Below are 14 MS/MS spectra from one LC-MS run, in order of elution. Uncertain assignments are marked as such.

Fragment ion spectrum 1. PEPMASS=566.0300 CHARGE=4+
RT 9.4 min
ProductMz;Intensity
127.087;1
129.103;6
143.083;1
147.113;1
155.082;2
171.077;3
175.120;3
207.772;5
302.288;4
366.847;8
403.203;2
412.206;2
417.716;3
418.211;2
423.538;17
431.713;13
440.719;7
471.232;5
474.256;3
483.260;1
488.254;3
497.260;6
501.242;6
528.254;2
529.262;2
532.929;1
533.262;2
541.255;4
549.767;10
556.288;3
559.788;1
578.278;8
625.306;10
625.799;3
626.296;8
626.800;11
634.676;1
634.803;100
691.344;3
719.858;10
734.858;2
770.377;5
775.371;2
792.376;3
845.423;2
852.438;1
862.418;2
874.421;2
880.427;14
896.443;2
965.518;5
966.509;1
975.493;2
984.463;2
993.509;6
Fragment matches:
y(1) +R	175.120
y(10)^2+	501.242
y(11)^2+ +P	549.767
y(11)^3+	366.847
y(12)^2+ +G	578.278
y(13)^2+ +P[Oxidation]	634.803
y(13)^3+	423.538
y(14)^2+ +L	691.344
y(15)^2+ +G	719.858
y(16)^2+ +T	770.377
b(5)	471.232
b(7) +PG	625.306
b(9)^2+ +PT	412.206
b(10) +G	880.427
b(10)^2+	440.719
b(11) +L	993.509
b(11)^2+	497.260
y(6)-18	528.254
y(11)-17^2+	541.255
y(13)-18^2+	625.799
y(13)-17^2+	626.296
b(9)-18^2+	403.203
b(10)-18	862.418
b(10)-18^2+	431.713
b(11)-18	975.493
b(11)-18^2+	488.254
a(10)	852.438
a(11)	965.518
int PG-28	127.087
int P[Oxidation]G-28	143.083
int PG	155.082
int P[Oxidation]G	171.077
y(13)-17^2+ iso1	626.800
Proposed peptides: {"GARGEPGPTGLP[Oxidation]GPP[Oxidation]GERGGP[Oxidation]GSR": "weak, 40%", "something unlisted": "weak, 60%"}

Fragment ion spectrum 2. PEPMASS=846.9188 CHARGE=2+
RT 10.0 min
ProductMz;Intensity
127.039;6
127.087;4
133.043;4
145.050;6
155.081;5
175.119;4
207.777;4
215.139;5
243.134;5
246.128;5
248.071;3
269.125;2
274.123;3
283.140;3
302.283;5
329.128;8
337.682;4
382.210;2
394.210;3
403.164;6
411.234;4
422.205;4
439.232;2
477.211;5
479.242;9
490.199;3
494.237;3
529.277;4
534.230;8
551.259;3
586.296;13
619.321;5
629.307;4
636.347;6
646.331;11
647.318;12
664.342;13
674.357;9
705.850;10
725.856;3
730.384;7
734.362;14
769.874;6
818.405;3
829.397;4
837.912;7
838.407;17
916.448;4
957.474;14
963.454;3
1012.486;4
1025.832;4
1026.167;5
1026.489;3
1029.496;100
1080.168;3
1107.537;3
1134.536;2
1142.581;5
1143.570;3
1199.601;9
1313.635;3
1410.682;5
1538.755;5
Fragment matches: nothing assigned
Proposed peptides: no confident match

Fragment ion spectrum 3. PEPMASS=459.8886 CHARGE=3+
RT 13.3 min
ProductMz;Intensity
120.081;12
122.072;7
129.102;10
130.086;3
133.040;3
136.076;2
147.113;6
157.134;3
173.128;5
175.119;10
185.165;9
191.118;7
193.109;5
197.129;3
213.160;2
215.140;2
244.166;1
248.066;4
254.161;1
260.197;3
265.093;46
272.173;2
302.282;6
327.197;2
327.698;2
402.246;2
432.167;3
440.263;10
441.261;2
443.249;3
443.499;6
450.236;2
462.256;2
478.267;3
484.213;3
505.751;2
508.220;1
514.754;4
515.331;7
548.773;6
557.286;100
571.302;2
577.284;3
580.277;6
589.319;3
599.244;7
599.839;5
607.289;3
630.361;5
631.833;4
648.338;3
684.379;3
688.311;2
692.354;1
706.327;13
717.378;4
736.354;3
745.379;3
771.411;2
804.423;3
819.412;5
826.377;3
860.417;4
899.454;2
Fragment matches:
y(1) +R	175.119
y(2) +P	272.173
y(4) +PA	440.263
y(8)	899.454
y(8)^2+	450.236
y(9)^2+ +E	514.754
y(10)^2+ +M	580.277
y(2)-18	254.161
y(9)-18^2+	505.751
a(2)	191.118
immonium F	120.081
Proposed peptides: {"AFMEDN[Deamidated]TKPAPR": "weak, 60%", "something unlisted": "weak, 40%"}

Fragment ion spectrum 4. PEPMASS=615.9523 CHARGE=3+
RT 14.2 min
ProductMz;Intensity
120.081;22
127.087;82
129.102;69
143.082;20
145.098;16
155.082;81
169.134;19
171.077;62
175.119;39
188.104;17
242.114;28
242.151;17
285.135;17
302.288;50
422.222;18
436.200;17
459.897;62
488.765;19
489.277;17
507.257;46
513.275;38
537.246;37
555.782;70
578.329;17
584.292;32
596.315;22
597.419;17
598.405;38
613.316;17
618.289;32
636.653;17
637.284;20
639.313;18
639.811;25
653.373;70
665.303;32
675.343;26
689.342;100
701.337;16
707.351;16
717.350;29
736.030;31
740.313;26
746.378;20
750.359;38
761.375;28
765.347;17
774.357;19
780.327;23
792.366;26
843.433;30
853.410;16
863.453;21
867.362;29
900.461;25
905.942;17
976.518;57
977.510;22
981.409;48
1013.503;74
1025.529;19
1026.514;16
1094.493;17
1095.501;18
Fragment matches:
y(1) +R	175.119
y(3) +TC[Carbamidomethyl]	436.200
y(4) +T	537.246
y(5) +Q	665.303
y(6) +D	780.327
y(7) +S	867.362
y(8) +N	981.409
y(9) +L	1094.493
b(5)	637.284
b(6) +I	750.359
b(7) +L	863.453
y(9) iso1	1095.501
Proposed peptides: {"C[Carbamidomethyl]KQGYILNSDQTTC[Carbamidomethyl]R picked at isotope +2": "very strong, 99%"}
Explained intensity: 17%; Organism: Homo sapiens

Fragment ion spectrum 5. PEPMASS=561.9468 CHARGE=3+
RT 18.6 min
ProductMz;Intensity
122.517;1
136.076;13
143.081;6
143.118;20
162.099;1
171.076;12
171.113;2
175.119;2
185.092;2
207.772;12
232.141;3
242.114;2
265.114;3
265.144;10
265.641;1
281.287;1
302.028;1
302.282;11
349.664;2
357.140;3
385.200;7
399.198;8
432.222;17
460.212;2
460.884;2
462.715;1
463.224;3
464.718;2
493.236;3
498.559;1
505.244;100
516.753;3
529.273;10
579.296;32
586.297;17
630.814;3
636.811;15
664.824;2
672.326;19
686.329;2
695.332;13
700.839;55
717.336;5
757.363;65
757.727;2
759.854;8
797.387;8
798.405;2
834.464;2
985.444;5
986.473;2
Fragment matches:
y(1) +R	175.119
y(4) +P[Oxidation]GS	432.222
y(5) +P	529.273
y(6) +G	586.297
y(7) +M	717.336
y(12)^2+	579.296
y(13)^2+ +D	636.811
y(14)^2+ +A	672.326
y(15)^2+ +G	700.839
y(16)^2+ +P[Oxidation]	757.363
y(16)^3+	505.244
b(2) +GL	171.113
a(2)	143.118
int P[Oxidation]G-28	143.081
int P[Oxidation]G	171.076
int P[Oxidation]GA	242.114
int P[Oxidation]GAD	357.140
Proposed peptides: {"GLP[Oxidation]GADGRAGVMGPP[Oxidation]GSR": "moderate, 75%", "something unlisted": "very weak, 25%"}

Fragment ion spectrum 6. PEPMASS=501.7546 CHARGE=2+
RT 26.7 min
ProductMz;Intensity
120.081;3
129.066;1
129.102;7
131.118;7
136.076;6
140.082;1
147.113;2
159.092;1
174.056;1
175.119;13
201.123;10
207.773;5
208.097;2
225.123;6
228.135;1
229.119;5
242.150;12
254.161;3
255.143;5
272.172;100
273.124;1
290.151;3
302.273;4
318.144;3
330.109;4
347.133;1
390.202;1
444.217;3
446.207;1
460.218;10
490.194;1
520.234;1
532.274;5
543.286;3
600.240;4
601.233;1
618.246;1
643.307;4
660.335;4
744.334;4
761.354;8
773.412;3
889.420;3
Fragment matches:
y(1) +R	175.119
y(2) +P	272.172
y(4) +GD	444.217
y(5) +V	543.286
y(6) +W[Dioxidation]	761.354
y(7) +Q	889.420
b(2) +IQ	242.150
b(3) +W[Dioxidation]	460.218
y(2)-18	254.161
y(2)-17	255.143
y(6)-17	744.334
b(2)-17	225.123
int W[Dioxidation]V-28	290.151
int W[Dioxidation]V	318.144
int QW[Dioxidation]	347.133
int W[Dioxidation]VGD	490.194
immonium W	159.092
Proposed peptides: {"IQW[Dioxidation]VGDPR": "strong, 90%"}
Explained intensity: 68%; Organism: Homo sapiens

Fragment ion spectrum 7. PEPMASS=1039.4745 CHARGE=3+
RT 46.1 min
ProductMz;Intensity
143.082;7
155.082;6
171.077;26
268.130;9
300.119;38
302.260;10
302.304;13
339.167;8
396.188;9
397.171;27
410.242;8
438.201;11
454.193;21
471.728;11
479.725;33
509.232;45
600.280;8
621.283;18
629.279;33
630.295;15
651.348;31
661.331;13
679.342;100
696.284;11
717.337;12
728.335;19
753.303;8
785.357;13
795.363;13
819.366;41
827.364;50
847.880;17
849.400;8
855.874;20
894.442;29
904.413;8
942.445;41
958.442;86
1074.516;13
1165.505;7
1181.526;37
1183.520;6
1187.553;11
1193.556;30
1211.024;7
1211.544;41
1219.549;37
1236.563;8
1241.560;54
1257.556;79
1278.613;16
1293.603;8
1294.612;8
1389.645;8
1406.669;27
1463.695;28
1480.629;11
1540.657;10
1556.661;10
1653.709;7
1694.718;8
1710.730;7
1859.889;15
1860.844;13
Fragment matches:
y(6)	630.295
y(7) +S	717.337
y(10) +P[Oxidation]GA	958.442
y(10)^2+	479.725
y(13) +P[Oxidation]GE	1257.556
y(13)^2+	629.279
y(16) +P[Oxidation]GE	1556.661
y(17) +P	1653.709
y(17)^2+	827.364
y(18) +G	1710.730
y(18)^2+	855.874
y(25)^2+	1219.549
b(8)	679.342
b(10) +P[Oxidation]G	849.400
b(12) +PQ	1074.516
b(14) +GF	1278.613
b(15) +Q	1406.669
b(16) +G	1463.695
y(10)-64	894.442
y(13)-64	1193.556
y(17)-64^2+	795.363
y(25)-17^2+	1211.024
b(8)-18	661.331
b(15)-17	1389.645
a(8)	651.348
int P[Oxidation]G-28	143.082
int PG	155.082
int P[Oxidation]G	171.077
int GP[Oxidation]P	268.130
int P[Oxidation]GE	300.119
int P[Oxidation]PGA	339.167
int P[Oxidation]GPQ	396.188
int PP[Oxidation]GE	397.171
int P[Oxidation]GP[Oxidation]PG	438.201
int P[Oxidation]GP[Oxidation]PGA	509.232
int P[Oxidation]GPQGF	600.280
Proposed peptides: {"GLP[Oxidation]GP[Oxidation]PGAP[Oxidation]GPQGFQGPP[Oxidation]GEP[Oxidation]GEP[Oxidation]GASGPM[Oxidation]GPR": "very weak, 20%", "GLP[Oxidation]GPP[Oxidation]GAP[Oxidation]GPQGFQGP[Oxidation]P[Oxidation]GEPGEP[Oxidation]GASGPM[Oxidation]GPR": "very weak, 15%", "something unlisted": "moderate, 65%"}

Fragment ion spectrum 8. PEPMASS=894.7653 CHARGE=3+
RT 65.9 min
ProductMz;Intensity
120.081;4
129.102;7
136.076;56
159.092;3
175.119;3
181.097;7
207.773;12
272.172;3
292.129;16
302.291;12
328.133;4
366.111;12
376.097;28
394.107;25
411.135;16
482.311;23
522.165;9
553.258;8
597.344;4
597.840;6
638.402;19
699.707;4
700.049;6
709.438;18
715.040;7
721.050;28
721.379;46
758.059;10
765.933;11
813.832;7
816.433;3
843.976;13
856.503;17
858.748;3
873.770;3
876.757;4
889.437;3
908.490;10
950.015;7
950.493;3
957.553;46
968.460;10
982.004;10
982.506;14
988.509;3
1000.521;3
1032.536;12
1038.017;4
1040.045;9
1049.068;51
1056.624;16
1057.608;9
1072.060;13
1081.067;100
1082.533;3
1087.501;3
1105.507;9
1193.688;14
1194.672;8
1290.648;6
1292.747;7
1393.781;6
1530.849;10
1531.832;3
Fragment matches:
y(1) +R	175.119
y(2) +P	272.172
y(4) +PI	482.311
y(6) +GV	638.402
y(7) +A	709.438
y(8) +F	856.503
y(9) +T	957.553
y(10) +V	1056.624
y(11) +H	1193.688
y(11)^2+	597.344
y(12) +V	1292.747
y(13) +T	1393.781
y(14) +H	1530.849
y(14)^2+	765.933
y(16)^2+ +GV	843.976
y(17)^2+ +E	908.490
y(18)^2+ +M[Oxidation]	982.004
y(19)^2+ +T	1032.536
y(20)^2+ +P	1081.067
b(3) +C[Pyro-carbamidomethyl]SY	394.107
b(4) +Q	522.165
b(14)^2+	813.832
y(18)-64^2+	950.015
y(20)-64^2+	1049.068
y(20)-18^2+	1072.060
b(3)-18	376.097
a(3)	366.111
int YQ	292.129
immonium F	120.081
immonium Y	136.076
y(18)^2+ iso1	982.506
Proposed peptides: {"C[Pyro-carbamidomethyl]SYQPTM[Oxidation]EGVHTVHVTFAGVPIPR": "moderate, 70%", "something unlisted": "very weak, 30%"}

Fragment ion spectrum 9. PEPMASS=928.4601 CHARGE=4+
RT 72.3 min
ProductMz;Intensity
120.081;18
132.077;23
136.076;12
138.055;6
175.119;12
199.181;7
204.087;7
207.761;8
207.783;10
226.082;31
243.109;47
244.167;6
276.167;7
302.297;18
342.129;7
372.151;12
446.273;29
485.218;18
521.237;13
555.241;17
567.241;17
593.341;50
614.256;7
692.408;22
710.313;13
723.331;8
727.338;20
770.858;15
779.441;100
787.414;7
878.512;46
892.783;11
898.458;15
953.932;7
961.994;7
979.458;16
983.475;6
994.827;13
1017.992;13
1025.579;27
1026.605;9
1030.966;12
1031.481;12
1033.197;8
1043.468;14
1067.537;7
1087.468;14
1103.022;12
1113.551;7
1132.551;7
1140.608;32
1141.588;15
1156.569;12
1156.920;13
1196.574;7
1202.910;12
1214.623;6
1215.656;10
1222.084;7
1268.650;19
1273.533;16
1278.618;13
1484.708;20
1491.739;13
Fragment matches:
y(1) +R	175.119
y(2) +T	276.167
y(4) +GI	446.273
y(5) +F	593.341
y(6) +V	692.408
y(7) +S	779.441
y(8) +V	878.512
y(9) +F	1025.579
y(10) +D	1140.608
y(21)^2+	1214.623
y(26)^2+	1491.739
y(26)^3+	994.827
b(2) +NQ	243.109
b(5) +NQE	614.256
b(6) +L	727.338
b(20)^2+	1156.569
b(2)-17	226.082
b(6)-17	710.313
int PED	342.129
int NQE	372.151
int PEDVN	555.241
immonium F	120.081
immonium Y	136.076
Proposed peptides: {"NQNQELPEDVNPAKKENYLSEQDFVSVFGITR picked at isotope +2": "very strong, 98%"}
Explained intensity: 54%; Organism: Homo sapiens

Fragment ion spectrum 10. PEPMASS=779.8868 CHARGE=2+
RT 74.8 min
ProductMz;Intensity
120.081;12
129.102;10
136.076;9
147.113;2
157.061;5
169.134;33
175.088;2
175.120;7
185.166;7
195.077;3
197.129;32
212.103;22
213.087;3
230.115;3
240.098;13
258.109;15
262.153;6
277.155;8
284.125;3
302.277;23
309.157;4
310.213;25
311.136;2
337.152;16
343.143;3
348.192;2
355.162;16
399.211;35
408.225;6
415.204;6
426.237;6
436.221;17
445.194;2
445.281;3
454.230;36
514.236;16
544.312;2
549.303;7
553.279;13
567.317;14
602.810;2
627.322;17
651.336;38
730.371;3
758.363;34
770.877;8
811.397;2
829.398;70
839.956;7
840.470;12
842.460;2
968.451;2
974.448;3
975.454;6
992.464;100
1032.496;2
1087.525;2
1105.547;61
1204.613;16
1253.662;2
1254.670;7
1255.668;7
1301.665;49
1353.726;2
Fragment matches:
y(1) +R	175.120
y(2) +S	262.153
y(3) +H	399.211
y(4) +D	514.236
y(5) +L	627.322
y(6) +M	758.363
y(7) +A	829.398
y(7)^2+	415.204
y(8) +Y	992.464
y(9) +L	1105.547
y(9)^2+	553.279
y(10) +V	1204.613
y(10)^2+	602.810
y(11) +P	1301.665
y(11)^2+	651.336
b(1) +[Formyl]-Q	157.061
b(2) +T	258.109
b(3) +P	355.162
b(4) +V	454.230
b(5) +L	567.317
b(6) +Y	730.371
y(7)-18	811.397
y(8)-18	974.448
y(9)-18	1087.525
b(2)-18	240.098
b(3)-18	337.152
b(4)-18	436.221
b(5)-18	549.303
a(2)	230.115
a(4)	426.237
parent-18^2+	770.877
int PV-28	169.134
int PV	197.129
int LY	277.155
int PVL	310.213
int LYA	348.192
int PVLYA	544.312
immonium Y	136.076
Proposed peptides: {"[Formyl]-QTPVLYAMLDHSR": "strong, 90%"}
Explained intensity: 83%; Organism: Homo sapiens

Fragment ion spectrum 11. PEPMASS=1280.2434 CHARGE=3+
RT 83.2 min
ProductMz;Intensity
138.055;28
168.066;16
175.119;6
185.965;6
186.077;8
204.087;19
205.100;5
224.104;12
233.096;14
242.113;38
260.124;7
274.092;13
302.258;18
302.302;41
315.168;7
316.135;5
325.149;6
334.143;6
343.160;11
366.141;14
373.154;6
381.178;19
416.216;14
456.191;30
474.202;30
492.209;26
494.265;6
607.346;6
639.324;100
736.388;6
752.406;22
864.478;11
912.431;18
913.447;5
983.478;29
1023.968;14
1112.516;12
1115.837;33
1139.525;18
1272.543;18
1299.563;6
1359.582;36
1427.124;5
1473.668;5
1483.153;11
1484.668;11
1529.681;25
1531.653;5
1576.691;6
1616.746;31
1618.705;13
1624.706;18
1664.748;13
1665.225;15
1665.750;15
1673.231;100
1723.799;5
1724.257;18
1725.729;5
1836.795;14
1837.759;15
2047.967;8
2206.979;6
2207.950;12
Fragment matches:
y(1) +R	175.119
y(5)	639.324
y(6) +L	752.406
y(7) +C[Carbamidomethyl]	912.431
y(8) +A	983.478
y(9) +E	1112.516
y(10) +C[Carbamidomethyl]	1272.543
y(11) +S	1359.582
y(13) +GL	1529.681
y(14) +S	1616.746
y(16) +GY	1836.795
y(18)^2+ +PL	1023.968
y(19) +C[Carbamidomethyl]	2206.979
y(25)^2+	1483.153
y(28)^2+ +PAD	1624.706
y(29)^2+ +P	1673.231
y(30)^2+ +T	1723.799
b(3) +GTT	260.124
b(5) +MT	492.209
y(26)-18^2+	1531.653
y(29)-17^2+	1664.748
b(3)-18	242.113
b(4)-18	373.154
b(5)-18	474.202
int TM-28	205.100
int TM	233.096
int TTM	334.143
int PPAD	381.178
int PPADLI	607.346
Proposed peptides: {"GTTMTPPADLIEKC[Carbamidomethyl]DC[Carbamidomethyl]PLGYSGLSC[Carbamidomethyl]EAC[Carbamidomethyl]LPGFYR picked at isotope +2": "very strong, 99%"}
Explained intensity: 58%; Organism: Homo sapiens

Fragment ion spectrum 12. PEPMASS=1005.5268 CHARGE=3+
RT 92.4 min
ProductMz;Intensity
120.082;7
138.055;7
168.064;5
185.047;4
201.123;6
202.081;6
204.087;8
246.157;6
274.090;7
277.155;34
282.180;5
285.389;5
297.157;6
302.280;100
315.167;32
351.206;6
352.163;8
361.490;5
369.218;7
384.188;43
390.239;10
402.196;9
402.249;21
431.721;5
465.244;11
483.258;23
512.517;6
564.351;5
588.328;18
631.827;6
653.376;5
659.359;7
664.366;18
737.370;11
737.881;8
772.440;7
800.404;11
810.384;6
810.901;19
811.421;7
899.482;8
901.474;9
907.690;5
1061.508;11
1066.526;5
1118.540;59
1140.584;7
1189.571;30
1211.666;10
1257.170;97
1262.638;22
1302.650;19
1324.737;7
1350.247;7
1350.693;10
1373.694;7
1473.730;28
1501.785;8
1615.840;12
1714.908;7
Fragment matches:
y(2) +AR	246.157
y(4) +GV	402.249
y(5) +W	588.328
y(6) +A	659.359
y(7) +L	772.440
y(8) +E	901.474
y(9) +C[Carbamidomethyl]	1061.508
y(10) +G	1118.540
y(11) +A	1189.571
y(12) +L	1302.650
y(13) +A	1373.694
y(15) +GA	1501.785
y(25)^2+	1257.170
b(2) +NS	202.081
b(3) +I	315.167
b(4) +S	402.196
b(3)-18	297.157
b(4)-18	384.188
b(5)-18	483.258
int SI	201.123
int PIA	282.180
Proposed peptides: {"NSISVPIASTSDKVLGAALAGC[Carbamidomethyl]ELAWGVAR picked at isotope +1": "very strong, 99%"}
Explained intensity: 48%; Organism: Homo sapiens

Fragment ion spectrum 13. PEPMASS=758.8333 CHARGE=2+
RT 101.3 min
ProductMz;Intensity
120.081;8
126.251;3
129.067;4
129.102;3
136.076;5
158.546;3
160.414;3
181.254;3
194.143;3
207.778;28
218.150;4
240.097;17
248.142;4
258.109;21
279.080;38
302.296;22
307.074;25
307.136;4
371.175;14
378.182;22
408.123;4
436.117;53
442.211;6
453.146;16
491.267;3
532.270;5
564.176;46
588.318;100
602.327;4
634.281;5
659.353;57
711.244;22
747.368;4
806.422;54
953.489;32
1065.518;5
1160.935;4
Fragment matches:
y(2) +AK	218.150
y(3) +C[Carbamidomethyl]	378.182
y(4) +L	491.267
y(5) +P	588.318
y(6) +A	659.353
y(7) +F	806.422
y(8) +F	953.489
b(2) +C[Pyro-carbamidomethyl]Y	307.074
b(3) +E	436.117
b(4) +Q	564.176
b(5) +F	711.244
y(1)-18	129.102
a(2)	279.080
a(3)	408.123
int EQ-18	240.097
int EQ	258.109
int PLC[Carbamidomethyl]	371.175
int APLC[Carbamidomethyl]	442.211
immonium F	120.081
immonium Y	136.076
Proposed peptides: {"C[Pyro-carbamidomethyl]YEQFFAPLC[Carbamidomethyl]AK": "moderate, 75%", "something unlisted": "very weak, 25%"}

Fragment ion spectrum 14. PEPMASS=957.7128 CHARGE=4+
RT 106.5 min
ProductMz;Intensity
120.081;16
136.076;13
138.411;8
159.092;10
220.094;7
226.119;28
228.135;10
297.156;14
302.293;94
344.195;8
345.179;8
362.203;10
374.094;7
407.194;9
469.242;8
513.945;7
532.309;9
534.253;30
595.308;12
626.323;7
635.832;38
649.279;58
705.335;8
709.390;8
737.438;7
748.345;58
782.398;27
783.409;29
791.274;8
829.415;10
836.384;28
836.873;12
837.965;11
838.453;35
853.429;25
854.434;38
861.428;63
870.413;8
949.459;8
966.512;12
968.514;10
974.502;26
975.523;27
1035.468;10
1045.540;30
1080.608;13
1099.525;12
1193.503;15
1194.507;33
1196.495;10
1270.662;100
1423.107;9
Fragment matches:
y(3) +QSK	362.203
y(5) +GD	534.253
y(6) +D	649.279
y(7) +V	748.345
y(8) +L	861.428
y(9) +L	974.502
y(10) +A	1045.540
y(12) +PQ	1270.662
y(12)^2+	635.832
b(8)	829.415
y(3)-18	344.195
y(3)-17	345.179
b(6)-18	626.323
int QP	226.119
int VQ	228.135
int PQA	297.156
immonium F	120.081
immonium Y	136.076
immonium W	159.092
Proposed peptides: {"LSWSVAQGPFDSFVVQYEDTNGQPQALLVDGDQSK picked at isotope +2": "moderate, 70%", "LSWSVAQGPFDSFVVQYEDTN[Deamidated]GQPQALLVDGDQSK picked at isotope +1": "very weak, 15%"}

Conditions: The sample analysed here came from Homo sapiens. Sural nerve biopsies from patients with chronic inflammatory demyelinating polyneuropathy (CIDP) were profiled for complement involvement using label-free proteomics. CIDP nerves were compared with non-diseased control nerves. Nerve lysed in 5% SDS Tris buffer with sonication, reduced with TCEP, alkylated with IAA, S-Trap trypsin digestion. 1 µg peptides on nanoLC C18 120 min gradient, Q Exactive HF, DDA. Conditions of this sample: material: sural nerve. Digestion protease: trypsin. Mass spectrometer: Q Exactive HF. Fragmentation method: HCD.